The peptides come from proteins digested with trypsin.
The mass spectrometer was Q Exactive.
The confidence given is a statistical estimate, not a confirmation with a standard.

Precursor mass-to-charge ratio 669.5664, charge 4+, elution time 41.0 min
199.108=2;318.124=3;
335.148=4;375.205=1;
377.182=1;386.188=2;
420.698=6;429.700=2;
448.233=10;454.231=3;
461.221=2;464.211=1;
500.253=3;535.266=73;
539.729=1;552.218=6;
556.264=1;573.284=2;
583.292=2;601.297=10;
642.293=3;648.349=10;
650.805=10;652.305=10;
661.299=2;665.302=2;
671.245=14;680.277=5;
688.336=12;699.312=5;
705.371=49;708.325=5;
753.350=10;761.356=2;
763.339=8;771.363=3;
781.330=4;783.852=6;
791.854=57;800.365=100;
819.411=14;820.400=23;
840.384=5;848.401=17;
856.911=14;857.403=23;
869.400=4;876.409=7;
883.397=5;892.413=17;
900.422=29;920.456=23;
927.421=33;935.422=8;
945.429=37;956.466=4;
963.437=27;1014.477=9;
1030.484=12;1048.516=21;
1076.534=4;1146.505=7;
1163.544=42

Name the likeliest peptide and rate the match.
{"TPPTGFSTSSIGQNHDQTNGLSLC[+57.0215]R": "98%"}

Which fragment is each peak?
| m/z | ion |
|---|---|
| 199.108 | b2+ |
| 318.124 | y2-NH3+ |
| 335.148 | y2+ |
| 448.233 | y3+ |
| 454.231 | b5+ |
| 500.253 | int(PPTGF) |
| 535.266 | y4+ |
| 583.292 | b6-H2O+ |
| 601.297 | b6+ |
| 642.293 | y11-NH3++ |
| 648.349 | y5+ |
| 650.805 | y11++ |
| 665.302 | p-NH3++++ |
| 688.336 | b7+ |
| 699.312 | y12-NH3++ |
| 705.371 | y6+ |
| 763.339 | y13-NH3++ |
| 771.363 | b8-H2O+ |
| 791.854 | y14-NH3++ |
| 800.365 | y14++ |
| 819.411 | y7+ |
| 848.401 | y15-NH3++ |
| 856.911 | y15++ |
| 869.400 | b17-H2O++ |
| 876.409 | b9+ |
| 900.422 | y16++ |
| 920.456 | y8+ |
| 935.422 | y17-NH3++ |
| 945.429 | b10-H2O+ |
| 963.437 | b10+ |
| 1048.516 | y9+ |
| 1076.534 | b11+ |
| 1146.505 | y10-NH3+ |
| 1163.544 | y10+ |

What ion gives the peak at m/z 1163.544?
It is y10+ at m/z 1163.544: the last 10 residues (DQTNGLSLCR), charge 1+.

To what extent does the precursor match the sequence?
-1.5 ppm, based on a calculated m/z of 669.5674.